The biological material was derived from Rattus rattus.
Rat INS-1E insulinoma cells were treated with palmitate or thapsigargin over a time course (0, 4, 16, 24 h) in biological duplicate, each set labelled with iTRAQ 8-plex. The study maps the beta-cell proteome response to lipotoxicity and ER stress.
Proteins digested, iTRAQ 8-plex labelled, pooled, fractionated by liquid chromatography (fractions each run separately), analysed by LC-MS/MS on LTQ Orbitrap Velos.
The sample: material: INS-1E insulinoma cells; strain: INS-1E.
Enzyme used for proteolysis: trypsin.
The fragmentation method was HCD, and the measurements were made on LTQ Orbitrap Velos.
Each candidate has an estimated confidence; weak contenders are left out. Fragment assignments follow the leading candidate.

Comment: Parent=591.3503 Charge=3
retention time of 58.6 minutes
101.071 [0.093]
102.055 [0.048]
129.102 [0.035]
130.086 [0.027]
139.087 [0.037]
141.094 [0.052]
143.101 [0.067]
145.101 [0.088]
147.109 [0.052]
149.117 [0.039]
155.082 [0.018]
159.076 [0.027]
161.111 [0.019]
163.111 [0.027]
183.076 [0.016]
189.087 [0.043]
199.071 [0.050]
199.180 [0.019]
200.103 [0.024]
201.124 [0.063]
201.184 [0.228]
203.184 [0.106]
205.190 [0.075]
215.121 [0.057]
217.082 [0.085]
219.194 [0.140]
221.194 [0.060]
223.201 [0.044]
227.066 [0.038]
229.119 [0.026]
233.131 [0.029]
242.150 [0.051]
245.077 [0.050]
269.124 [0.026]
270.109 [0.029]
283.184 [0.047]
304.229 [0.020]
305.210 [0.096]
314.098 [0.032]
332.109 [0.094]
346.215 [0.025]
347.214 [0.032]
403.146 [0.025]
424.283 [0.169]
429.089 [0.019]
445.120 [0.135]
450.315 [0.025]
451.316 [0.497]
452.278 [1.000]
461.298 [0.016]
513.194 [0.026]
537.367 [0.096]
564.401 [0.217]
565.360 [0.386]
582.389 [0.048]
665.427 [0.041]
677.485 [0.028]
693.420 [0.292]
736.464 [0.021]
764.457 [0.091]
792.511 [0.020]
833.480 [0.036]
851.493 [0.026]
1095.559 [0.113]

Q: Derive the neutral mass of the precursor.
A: Using (m/z − 1.00728) × 3, the mass is 1771.029 Da.

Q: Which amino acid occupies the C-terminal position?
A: Lysine, symbol K.

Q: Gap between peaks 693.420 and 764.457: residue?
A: The gap comes to 71.037. The residue that fits is alanine (A), residue mass 71.037.

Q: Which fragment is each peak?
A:
b1 452.278
y1 451.316
b2 565.360
b3 693.420
y2 564.401
a1 424.283
b7 1095.559
cleaved tag 305.210
a2 537.367
SED internal 332.109
imm. Q 101.071
b4 764.457
SE internal 217.082
DL-CO internal 201.124
IQ internal 242.150
ED internal 245.077
SE-H2O internal 199.071
imm. E 102.055
SE-CO internal 189.087
a3 665.427
ED-H2O internal 227.066
b5-H2O 833.480
SED-H2O internal 314.098
y3 677.485
AS internal 159.076
DL internal 229.119
b5 851.493
ASED internal 403.146
QA internal 200.103
a4 736.464
y4 792.511

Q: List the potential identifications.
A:
* [iTRAQ8plex]-FIQASEDLLK[iTRAQ8plex], probability 0.99